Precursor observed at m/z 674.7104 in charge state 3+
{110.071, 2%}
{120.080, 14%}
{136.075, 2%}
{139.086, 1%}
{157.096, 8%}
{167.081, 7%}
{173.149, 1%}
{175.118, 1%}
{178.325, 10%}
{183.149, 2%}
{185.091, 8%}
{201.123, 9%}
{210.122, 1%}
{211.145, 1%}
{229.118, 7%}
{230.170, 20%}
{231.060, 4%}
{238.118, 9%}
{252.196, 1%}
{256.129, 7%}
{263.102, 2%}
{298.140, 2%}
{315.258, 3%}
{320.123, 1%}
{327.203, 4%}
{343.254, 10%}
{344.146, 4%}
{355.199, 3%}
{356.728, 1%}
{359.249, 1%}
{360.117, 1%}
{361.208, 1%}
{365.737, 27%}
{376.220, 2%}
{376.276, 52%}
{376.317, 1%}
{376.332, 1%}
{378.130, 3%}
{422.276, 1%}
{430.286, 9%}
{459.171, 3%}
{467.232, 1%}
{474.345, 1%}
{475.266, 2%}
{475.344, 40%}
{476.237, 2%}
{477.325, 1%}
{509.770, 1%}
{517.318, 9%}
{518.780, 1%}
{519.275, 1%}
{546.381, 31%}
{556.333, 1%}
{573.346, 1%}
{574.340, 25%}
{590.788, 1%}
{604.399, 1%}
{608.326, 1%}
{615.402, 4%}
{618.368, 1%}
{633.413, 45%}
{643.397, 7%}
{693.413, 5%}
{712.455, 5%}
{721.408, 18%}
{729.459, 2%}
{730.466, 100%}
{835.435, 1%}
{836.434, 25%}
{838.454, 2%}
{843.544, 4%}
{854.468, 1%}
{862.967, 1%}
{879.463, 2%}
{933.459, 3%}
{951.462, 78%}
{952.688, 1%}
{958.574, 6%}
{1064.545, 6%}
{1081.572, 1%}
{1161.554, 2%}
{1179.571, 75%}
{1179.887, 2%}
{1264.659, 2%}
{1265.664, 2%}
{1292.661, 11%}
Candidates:
1) (tmt)-LSSGFDDIDLPSAVK(tmt) (confidence 99%)
Molecular formula: C85[13C]8H150N18[15N]2O29 | Theoretical neutral mass: 2021.1087 Da | Share of listed intensity explained: 91% | Protein's organism: Homo sapiens | Residues the ladder does not order: none
Fragment annotation: Imm-F at 120.08, int(PS-CO) at 157.10, int(PS-H2O) at 167.08, int(LP-CO) at 183.15, int(PS) at 185.09, int(DI-CO) at 201.12, int(LP) at 211.15, int(DI) at 229.12, tag ion at 230.17, int(DD) at 231.06, int(PSA-H2O) at 238.12, int(PSA) at 256.13, int(FD) at 263.10, a1 at 315.26, int(GFD) at 320.12, b1 at 343.25, int(DDI) at 344.15, int(PSAV) at 355.20, y5-H2O²⁺ at 356.73, y1-NH3 at 359.25, y5²⁺ at 365.74, y1 at 376.28, int(FDD) at 378.13, y6²⁺ at 422.28, b2 at 430.29, int(DDID) at 459.17, y2 at 475.34, b3 at 517.32, y3 at 546.38, b4-H2O at 556.33, b4 at 574.34, y4-H2O at 615.40, y4 at 633.41, a5 at 693.41, y5-H2O at 712.46, b5 at 721.41, y5 at 730.47, b6 at 836.43, y6 at 843.54, b7-H2O at 933.46, b7 at 951.46, y7 at 958.57, b8 at 1064.55, b9-H2O at 1161.55, b9 at 1179.57, a10 at 1264.66, a10 13C at 1265.66, b10 at 1292.66

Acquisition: Sample from Homo sapiens. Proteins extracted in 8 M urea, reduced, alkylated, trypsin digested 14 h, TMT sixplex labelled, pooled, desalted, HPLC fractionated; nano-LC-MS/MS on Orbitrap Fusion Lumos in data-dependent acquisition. Conditions of this sample: material: cultured cells. Protease: trypsin. Instrument used: Orbitrap Fusion Lumos. Fragmentation used: HCD.